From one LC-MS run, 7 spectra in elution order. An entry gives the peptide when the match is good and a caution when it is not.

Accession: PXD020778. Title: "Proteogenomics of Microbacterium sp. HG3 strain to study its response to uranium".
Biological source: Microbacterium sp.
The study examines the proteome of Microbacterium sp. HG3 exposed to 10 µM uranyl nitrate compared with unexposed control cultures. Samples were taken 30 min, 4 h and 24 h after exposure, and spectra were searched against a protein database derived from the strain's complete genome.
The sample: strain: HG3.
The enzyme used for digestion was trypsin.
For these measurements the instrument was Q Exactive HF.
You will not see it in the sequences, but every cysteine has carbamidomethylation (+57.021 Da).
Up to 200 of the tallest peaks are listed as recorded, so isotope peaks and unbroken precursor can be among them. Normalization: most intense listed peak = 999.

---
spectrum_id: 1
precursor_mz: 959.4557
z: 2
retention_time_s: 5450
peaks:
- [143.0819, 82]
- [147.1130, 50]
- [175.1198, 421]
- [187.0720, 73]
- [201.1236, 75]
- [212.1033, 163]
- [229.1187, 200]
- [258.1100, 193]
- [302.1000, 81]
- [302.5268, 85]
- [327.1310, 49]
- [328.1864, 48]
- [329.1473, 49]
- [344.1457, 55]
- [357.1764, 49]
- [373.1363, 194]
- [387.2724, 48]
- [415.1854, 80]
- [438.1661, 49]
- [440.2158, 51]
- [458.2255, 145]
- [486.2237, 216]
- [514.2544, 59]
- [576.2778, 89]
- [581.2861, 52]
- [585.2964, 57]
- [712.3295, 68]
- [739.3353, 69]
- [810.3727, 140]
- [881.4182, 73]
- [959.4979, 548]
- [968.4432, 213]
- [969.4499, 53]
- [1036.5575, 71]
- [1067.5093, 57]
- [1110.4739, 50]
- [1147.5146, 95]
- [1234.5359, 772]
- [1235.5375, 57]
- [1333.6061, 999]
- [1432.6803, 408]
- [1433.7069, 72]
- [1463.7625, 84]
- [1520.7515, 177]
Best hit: no reliable match
Several fragments fit a peptide of similar m/z: NHMVVMPDADIDAAADAAVSAAYGSAGER [z=3] - y(1) 175.1198, y(6) 576.2778, b(5) 581.2861, b(6) 712.3295, y(7) 739.3353, y(8) 810.3727, y(10) 968.4432, y(11) 1067.5093, b(10) 1110.4739

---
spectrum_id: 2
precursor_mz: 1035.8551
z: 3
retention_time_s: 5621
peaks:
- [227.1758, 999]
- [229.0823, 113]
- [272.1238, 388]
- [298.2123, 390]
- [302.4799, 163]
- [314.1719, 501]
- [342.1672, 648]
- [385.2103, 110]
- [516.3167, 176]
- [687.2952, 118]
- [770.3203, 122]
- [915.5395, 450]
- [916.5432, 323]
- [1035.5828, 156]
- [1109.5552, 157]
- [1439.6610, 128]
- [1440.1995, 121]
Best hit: IIAEAYNIGWMNFWGPDPDKRDEIVR (confidence 0.40) or IIAEAYNIGWMNFWGPNPDKRDEIVR as its M+1 isotope (confidence 0.20)
Fragment annotation (first sequence):
516.3167: y(4)
915.5395: y(7)
1440.1995: y(24)++
227.1758: b(2)
298.2123: b(3)
272.1238: int AEA
314.1719: int IAE
385.2103: int IAEA
916.5432: y(7) iso1

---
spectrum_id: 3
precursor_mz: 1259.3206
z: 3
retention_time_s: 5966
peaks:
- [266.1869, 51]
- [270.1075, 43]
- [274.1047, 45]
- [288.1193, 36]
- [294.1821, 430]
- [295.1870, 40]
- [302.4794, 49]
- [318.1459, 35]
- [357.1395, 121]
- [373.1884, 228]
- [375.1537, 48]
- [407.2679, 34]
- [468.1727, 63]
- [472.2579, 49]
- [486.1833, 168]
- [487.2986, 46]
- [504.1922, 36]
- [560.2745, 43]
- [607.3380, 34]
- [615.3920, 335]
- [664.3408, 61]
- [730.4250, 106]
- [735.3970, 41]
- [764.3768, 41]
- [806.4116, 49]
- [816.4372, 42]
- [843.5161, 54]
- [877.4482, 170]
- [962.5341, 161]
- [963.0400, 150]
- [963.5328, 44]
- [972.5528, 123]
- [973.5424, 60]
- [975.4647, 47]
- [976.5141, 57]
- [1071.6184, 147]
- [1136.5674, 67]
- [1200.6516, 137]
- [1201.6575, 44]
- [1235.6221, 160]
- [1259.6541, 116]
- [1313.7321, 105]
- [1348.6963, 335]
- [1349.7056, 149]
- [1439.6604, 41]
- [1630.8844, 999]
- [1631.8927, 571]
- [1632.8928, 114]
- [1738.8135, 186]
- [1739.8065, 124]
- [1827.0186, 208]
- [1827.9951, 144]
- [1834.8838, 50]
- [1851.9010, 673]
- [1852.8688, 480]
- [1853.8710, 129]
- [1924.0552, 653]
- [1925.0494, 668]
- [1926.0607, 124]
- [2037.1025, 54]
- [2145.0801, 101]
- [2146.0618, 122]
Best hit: unknown
Several fragments fit a peptide of similar m/z: SEGTEPFQVAAAGGHAEVLPPVPGYLEVELDKLQAR [z=3] - b(3) 274.1047, b(4) 375.1537, y(4) 487.2986, b(5) 504.1922, y(5) 615.3920, y(6) 730.4250, y(8) 972.5528, y(9) 1071.6184, y(10) 1200.6516, b(15) 1439.6604, y(14) 1630.8844, b(18) 1738.8135, y(17) 1924.0552

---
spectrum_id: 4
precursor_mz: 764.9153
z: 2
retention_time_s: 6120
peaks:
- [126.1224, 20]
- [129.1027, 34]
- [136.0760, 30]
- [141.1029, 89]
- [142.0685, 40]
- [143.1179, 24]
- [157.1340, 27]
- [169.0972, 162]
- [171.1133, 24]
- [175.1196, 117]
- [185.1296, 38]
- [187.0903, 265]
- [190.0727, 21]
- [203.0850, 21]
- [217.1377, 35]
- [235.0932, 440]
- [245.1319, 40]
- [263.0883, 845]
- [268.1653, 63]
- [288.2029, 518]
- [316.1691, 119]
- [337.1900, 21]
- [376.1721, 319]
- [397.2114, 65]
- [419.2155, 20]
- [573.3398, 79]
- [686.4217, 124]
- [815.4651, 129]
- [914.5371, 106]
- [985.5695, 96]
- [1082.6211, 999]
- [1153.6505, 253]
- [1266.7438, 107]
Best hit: MMIAPAVELGLDLR (confidence 0.90)
Modified residues: none
Fragment annotation:
175.1196: y(1)
288.2029: y(2)
573.3398: y(5)
686.4217: y(6)
815.4651: y(7)
914.5371: y(8)
985.5695: y(9)
1082.6211: y(10)
1153.6505: y(11)
1266.7438: y(12)
263.0883: b(2)
376.1721: b(3)
235.0932: a(2)
141.1029: int AP-CO
143.1179: int AV-CO
157.1340: int IA-CO
169.0972: int AP
171.1133: int AV
185.1296: int IA
217.1377: int MI-CO
245.1319: int MI
268.1653: int PAV
316.1691: int MIA
397.2114: int PAVE

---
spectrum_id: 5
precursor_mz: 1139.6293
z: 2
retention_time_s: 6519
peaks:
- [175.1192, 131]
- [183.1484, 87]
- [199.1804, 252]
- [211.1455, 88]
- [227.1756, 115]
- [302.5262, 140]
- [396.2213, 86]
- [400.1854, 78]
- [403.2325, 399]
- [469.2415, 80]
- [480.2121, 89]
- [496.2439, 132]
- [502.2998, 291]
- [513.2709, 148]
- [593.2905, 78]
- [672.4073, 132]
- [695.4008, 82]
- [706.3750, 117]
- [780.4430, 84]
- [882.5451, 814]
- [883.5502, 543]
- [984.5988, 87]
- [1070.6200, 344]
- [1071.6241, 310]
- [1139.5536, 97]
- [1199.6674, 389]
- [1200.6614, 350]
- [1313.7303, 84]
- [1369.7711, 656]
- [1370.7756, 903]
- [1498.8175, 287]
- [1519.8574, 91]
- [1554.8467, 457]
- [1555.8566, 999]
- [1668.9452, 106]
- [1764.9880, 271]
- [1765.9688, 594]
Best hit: no peptide assigned

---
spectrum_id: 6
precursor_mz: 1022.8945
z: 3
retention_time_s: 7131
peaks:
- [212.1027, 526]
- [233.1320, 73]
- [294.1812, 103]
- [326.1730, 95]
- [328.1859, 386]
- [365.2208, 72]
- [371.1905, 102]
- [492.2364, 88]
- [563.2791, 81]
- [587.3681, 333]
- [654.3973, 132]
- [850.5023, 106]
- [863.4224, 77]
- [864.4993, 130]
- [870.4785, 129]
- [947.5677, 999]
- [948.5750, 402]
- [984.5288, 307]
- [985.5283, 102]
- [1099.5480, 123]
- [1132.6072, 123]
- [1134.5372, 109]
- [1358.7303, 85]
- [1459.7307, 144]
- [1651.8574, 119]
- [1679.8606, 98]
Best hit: not identified

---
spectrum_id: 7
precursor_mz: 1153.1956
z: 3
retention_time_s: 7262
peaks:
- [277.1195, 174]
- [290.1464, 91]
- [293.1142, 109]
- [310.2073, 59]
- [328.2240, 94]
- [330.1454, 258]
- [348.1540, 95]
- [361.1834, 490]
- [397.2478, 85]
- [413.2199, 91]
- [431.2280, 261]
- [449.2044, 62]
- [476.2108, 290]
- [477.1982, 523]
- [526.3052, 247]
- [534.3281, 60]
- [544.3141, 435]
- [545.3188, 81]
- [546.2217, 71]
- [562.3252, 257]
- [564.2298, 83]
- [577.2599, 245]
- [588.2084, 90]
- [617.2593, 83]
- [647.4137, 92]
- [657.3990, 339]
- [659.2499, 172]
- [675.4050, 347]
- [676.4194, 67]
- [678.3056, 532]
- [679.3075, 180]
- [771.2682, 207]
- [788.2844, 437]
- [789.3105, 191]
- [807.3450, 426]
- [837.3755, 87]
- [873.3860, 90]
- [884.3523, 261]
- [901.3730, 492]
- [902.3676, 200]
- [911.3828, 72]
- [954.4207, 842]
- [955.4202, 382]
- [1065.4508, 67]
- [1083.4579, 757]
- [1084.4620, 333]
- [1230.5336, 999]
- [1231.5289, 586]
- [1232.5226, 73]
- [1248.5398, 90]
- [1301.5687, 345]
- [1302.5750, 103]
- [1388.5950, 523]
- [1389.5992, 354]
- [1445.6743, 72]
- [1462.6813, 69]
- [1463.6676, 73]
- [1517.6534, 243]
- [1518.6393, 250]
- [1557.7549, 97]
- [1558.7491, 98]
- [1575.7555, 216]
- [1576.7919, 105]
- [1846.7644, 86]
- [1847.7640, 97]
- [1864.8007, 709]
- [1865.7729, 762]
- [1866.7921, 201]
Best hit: no confident match